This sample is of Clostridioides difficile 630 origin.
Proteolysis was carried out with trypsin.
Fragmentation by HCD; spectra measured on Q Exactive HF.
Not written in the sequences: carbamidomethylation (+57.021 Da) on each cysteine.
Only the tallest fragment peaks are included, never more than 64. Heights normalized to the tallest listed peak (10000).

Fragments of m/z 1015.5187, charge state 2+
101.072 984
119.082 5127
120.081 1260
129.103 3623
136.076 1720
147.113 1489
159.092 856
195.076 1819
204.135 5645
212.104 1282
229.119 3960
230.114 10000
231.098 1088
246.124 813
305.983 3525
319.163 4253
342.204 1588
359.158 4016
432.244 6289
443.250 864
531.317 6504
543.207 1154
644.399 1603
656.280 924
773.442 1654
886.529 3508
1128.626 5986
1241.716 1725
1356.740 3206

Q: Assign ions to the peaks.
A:
147.113,y1 +K
204.135,y2 +G
319.163,y3 +D
432.244,y4 +L
531.317,y5 +V
644.399,y6 +I
773.442,y7 +E
886.529,y8 +L
1128.626,y10 +NQ
1241.716,y11 +I
1356.740,y12 +D
230.114,b2 +TQ
359.158,b3 +E
129.103,y1-H2O
212.104,b2-H2O
543.207,b5-H2O
229.119,int DL
342.204,int LDI
101.072,immonium Q

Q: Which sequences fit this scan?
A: TQESDLDINQLEIVLDGK
Est. probability: 99%

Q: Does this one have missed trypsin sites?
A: Zero.

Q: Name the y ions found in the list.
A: y1, y2, y3, y4, y5, y6, y7, y8, y10, y11 and y12.

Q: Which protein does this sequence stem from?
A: Radical SAM-superfamily protein (CD630_12490, Q18BB3), residues 319 to 336.